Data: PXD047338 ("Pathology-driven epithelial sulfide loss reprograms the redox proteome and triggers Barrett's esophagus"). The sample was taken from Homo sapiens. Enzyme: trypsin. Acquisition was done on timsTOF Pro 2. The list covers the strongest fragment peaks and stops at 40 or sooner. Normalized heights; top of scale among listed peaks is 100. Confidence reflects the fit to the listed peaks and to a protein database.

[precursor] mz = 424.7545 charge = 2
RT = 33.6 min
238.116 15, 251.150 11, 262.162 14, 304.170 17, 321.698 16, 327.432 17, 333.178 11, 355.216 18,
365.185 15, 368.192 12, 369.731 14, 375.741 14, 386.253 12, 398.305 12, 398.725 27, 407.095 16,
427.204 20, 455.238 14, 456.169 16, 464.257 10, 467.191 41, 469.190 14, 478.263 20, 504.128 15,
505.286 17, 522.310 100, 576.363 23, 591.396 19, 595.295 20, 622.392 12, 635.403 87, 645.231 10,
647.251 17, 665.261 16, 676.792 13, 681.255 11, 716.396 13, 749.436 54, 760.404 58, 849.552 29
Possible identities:
1. VNLHLPR	high, 95%
Modified residues: none; Theoretical neutral mass: 847.5028 Da; Precursor mass error: -9.9 ppm; Matched intensity: 30%; Backbone bonds with an ion: 4 of 6; Species: Homo sapiens
Fragment assignments:
238.116 15 (?), 251.150 11 (?), 262.162 14 (?), 304.170 17 (?), 321.698 16 (?), 327.432 17 (?), 333.178 11 (?), 355.216 18 (?),
365.185 15 (?), 368.192 12 (?), 369.731 14 (?), 375.741 14 (?), 386.253 12 (?), 398.305 12 (?), 398.725 27 (?), 407.095 16 (?),
427.204 20 (?), 455.238 14 (?), 456.169 16 (?), 464.257 10 (b_4), 467.191 41 (?), 469.190 14 (?), 478.263 20 (?), 504.128 15 (?),
505.286 17 (y_4-NH3), 522.310 100 (y_4), 576.363 23 (?), 591.396 19 (?), 595.295 20 (?), 622.392 12 (?), 635.403 87 (y_5), 645.231 10 (?),
647.251 17 (?), 665.261 16 (?), 676.792 13 (?), 681.255 11 (?), 716.396 13 (?), 749.436 54 (y_6), 760.404 58 (?), 849.552 29 (?)